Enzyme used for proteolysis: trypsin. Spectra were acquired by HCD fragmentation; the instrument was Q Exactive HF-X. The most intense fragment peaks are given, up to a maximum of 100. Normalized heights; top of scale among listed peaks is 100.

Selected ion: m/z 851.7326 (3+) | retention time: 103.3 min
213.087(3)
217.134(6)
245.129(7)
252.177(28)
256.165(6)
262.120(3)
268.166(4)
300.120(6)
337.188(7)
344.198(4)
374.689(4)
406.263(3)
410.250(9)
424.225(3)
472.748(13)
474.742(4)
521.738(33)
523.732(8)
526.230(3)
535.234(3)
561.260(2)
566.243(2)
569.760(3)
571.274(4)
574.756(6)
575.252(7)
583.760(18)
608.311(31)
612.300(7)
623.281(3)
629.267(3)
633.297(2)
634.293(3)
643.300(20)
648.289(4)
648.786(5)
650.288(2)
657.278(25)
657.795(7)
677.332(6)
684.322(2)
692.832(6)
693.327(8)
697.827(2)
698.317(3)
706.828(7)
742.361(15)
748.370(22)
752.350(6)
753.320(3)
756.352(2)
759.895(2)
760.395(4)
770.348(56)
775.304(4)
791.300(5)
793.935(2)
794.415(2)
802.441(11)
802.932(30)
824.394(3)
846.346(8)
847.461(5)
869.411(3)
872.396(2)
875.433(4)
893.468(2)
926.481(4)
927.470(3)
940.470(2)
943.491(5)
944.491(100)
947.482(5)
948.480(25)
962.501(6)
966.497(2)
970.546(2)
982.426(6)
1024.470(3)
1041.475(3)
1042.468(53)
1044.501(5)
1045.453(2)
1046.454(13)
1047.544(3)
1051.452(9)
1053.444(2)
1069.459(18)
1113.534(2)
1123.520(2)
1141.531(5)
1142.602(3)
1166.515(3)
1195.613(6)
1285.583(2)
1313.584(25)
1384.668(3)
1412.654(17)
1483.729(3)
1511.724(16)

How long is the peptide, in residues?
Length: 23 residues.

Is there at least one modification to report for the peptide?
Yes. Mods: phosphorylation on S17 and a heavy SILAC label on R23.

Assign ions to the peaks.
y2 252.177 | y4 424.225 | y6 608.311 | y7 775.304 | y8 846.346 | y10 1042.468 | y10++ 521.738 | y11 1141.531 | y11++ 571.274 | b2 262.120 | b6 770.348 | b8 982.426 | b9 1069.459 | b9++ 535.234 | b10 1166.515 | b10++ 583.760 | b11 1313.584 | b12 1412.654 | b12++ 706.828 | b13 1511.724 | y7-H3PO4 677.332 | y8-H3PO4 748.370 | y8-H3PO4++ 374.689 | y10-H3PO4 944.491 | y10-H3PO4++ 472.748 | y11-H2O 1123.520 | b6-NH3 753.320 | b9-H2O 1051.452 | b9-H2O++ 526.230 | b10-H2O++ 574.756 | b10-NH3++ 575.252 | b11-H2O++ 648.289 | b11-NH3++ 648.786 | b12-H2O++ 697.827 | b12-NH3++ 698.317 | a11 1285.583 | a13 1483.729 | internal PD 213.087 | internal PF-CO 217.134 | internal PF 245.129 | internal PVA 268.166 | internal PDS 300.120 | internal PFV 344.198

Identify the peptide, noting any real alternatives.
FNEEHIPDSPFVVPVAS[Phospho]PSGDAR[Label:13C(6)], 0.99

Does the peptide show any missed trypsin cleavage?
None were missed.

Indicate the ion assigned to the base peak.
m/z 944.491 is assigned as y10-H3PO4, that is, the last 10 residues (PVASPSGDAR), charge 1+ after loss of phosphoric acid.

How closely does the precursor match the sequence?
The expected m/z is 851.7299, making the error +3.1 ppm.

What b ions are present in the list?
b2, b6, b8, b9, b10, b11, b12 and b13.